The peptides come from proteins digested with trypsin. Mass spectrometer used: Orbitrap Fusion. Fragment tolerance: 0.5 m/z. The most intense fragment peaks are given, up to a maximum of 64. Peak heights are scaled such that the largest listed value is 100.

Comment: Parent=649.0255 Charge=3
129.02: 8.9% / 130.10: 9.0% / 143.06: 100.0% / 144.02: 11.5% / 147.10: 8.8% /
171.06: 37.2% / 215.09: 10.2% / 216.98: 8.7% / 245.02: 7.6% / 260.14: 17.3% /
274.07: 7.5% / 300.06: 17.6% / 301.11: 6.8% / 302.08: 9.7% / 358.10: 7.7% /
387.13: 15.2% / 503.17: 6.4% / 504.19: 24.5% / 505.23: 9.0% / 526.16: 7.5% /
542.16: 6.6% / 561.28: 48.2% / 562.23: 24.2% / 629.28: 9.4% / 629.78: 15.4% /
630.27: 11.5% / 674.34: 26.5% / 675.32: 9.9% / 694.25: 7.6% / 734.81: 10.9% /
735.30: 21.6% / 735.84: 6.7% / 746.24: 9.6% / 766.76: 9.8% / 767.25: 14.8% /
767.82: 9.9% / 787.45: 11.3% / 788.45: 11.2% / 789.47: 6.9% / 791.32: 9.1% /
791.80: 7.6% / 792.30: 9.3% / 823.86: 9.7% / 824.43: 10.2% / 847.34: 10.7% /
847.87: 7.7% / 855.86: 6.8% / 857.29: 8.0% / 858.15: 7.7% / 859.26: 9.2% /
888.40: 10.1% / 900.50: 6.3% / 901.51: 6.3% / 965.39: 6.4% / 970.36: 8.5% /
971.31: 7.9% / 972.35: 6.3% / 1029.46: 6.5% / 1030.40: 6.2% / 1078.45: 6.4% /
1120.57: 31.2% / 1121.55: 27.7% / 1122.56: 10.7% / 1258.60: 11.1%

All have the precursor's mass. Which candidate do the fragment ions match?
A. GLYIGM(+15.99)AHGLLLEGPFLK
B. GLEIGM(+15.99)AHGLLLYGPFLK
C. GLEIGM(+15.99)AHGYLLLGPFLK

Option C.

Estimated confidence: confident, 99%
Assigned peaks: a2 at 143.06; y5 at 561.28; b2 at 171.06; y10 at 1120.57; y10+i at 1121.55; y6 at 674.34; y4 at 504.19; b3 at 300.06; y2 at 260.14; y11(2+) at 629.78; y14(2+) at 767.25; y17(3+) at 630.27; y7 at 787.45; y16(2+) at 888.40; y6+i at 675.32; y15(2+) at 823.86; y4+i at 505.23; y1-H2O at 129.02; y1 at 147.10; y8 at 900.50